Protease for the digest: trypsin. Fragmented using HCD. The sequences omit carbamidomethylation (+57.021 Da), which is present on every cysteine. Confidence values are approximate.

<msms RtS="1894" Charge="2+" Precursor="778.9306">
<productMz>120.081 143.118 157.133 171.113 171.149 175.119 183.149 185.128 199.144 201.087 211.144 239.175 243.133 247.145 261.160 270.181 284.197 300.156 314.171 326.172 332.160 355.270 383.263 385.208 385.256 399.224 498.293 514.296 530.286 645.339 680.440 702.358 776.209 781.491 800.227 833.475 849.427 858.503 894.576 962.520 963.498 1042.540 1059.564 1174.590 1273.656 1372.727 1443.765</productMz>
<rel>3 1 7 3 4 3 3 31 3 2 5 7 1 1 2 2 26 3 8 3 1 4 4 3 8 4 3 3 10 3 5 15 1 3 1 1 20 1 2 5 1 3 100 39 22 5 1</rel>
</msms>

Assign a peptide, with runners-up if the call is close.
LAVVDPLFGMQ[Deamidated]PIR
Confidence in the match: 0.99

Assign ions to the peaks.
imm(F) at 120.08; AV-CO internal at 143.12; a2 at 157.13; AV internal at 171.11; VV-CO internal at 171.15; y1 at 175.12; PL-CO internal at 183.15; b2 at 185.13; VV internal at 199.14; PL internal at 211.14; LF internal at 261.16; AVV internal at 270.18; b3 at 284.20; VVD internal at 314.17; DPL internal at 326.17; a4 at 355.27; b4 at 383.26; AVVD internal at 385.21; y3 at 385.26; b5 at 498.29; y4 at 514.30; y9^2 at 530.29; y5 at 645.34; y6 at 702.36; y7 at 849.43; y8 at 962.52; y9-NH3 at 1042.54; y9 at 1059.56; y10 at 1174.59; y11 at 1273.66; y12 at 1372.73; y13 at 1443.77

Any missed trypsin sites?
Zero.